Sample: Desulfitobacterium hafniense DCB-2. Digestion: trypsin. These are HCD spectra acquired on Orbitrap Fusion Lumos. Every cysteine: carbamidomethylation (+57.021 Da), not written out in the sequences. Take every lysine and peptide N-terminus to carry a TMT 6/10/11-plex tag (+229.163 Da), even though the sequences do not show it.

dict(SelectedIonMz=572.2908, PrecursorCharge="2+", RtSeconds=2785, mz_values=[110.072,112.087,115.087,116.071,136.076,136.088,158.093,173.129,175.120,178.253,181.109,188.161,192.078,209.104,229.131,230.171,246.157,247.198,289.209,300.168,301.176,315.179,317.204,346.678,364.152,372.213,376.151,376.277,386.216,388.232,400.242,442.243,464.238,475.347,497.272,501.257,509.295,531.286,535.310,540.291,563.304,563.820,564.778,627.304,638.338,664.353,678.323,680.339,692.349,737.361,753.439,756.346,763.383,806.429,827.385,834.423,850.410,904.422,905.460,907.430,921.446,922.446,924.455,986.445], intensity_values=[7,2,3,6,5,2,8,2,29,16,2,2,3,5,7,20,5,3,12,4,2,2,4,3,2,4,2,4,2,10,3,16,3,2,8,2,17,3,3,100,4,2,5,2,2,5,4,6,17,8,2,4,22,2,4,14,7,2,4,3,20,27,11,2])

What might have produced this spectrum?
SM[Oxidation]YEAAAR, probability 0.99

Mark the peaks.
112.09 imm R-NH3 | 136.08 imm Y | 158.09 y1-NH3+ | 175.12 y1+ | 229.13 y2-NH3+ | 230.17 whole tag | 246.16 y2+ | 289.21 a1+ | 300.17 y3-NH3+ | 317.20 b1+ | 388.23 y4+ | 400.24 b2-CH4SO+ | 464.24 b2+ | 540.29 parent-CH4SO++ | 563.30 b3-CH4SO+ | 627.30 b3+ | 680.34 y6+ | 692.35 b4-CH4SO+ | 756.35 b4+ | 763.38 b5-CH4SO+ | 827.39 b5+ | 834.42 b6-CH4SO+ | 905.46 b7-CH4SO+

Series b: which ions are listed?
b1, b2, b3, b4 and b5.

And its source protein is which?
Histidinol-phosphate aminotransferase (hisC, B8FP20), residues 114 to 121.

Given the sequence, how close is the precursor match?
Theoretical m/z 572.2869; mass error +6.8 ppm.

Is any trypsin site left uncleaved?
Missed cleavages: none.